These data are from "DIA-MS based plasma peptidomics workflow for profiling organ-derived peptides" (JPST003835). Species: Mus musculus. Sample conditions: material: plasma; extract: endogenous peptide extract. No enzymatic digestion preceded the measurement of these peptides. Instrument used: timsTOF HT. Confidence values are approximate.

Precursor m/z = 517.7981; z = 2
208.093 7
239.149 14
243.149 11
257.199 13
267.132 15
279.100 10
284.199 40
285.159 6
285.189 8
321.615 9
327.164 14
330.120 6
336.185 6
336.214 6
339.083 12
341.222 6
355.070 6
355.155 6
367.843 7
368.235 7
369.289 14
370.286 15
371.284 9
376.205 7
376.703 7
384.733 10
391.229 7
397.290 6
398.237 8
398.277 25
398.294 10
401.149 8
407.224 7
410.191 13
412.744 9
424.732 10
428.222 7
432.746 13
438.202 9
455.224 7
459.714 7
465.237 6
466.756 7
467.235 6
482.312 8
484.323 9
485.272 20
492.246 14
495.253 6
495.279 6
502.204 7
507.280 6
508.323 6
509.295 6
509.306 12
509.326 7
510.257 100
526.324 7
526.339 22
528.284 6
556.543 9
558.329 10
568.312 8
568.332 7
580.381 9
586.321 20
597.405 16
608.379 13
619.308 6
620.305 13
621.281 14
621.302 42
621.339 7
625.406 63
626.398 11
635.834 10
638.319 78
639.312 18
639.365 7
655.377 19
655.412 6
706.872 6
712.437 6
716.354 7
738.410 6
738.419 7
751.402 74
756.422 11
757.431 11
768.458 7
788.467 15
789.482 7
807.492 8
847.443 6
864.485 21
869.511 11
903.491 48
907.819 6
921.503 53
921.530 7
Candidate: LGLLQKDTF
Reliability: firm, 99%
Modified residues: none | Formula: C48H79N11O14 | Explained intensity: 40% | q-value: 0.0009 | Neutral mass: 1033.582 Da | Residues the ladder does not order: K6-D7
Matched peaks: 510.26 (y4+), 638.32 (y5+), 751.40 (y6+), 921.50 (y8+), 903.49 (y8-H2O+), 284.20 (b3+), 864.49 (y7+), 485.27 (internal-LQKD), 267.13 (y2+), 492.25 (y4-H2O+), 621.28 (y5-NH3+), 620.31 (y5-H2O+), 432.75 (y7++), 869.51 (b8+), 384.73 (b7++), 376.21 (y6++), 768.46 (b7+), 847.44 (y7-NH3+), 508.32 (b5-NH3+)